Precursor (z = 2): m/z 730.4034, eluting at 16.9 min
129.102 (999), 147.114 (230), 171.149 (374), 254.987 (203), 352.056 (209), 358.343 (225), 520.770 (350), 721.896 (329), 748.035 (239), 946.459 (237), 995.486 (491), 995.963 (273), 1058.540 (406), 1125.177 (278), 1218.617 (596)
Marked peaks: y1-H2O at 129.102 | y12 at 1218.617 | b10 at 1058.540 | b10-H2O^2 at 520.770 | parent-NH3^2 at 721.896 | y1 at 147.114
Leading candidate: KIGEESAETIIAAK (0.60)

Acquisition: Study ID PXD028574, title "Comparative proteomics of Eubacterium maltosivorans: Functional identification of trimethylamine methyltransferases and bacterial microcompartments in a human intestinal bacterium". Sample species: Eubacterium maltosivorans. The proteins had been digested by trypsin. Fragmentation was carried out by HCD, with Orbitrap Exploris 480 as the instrument.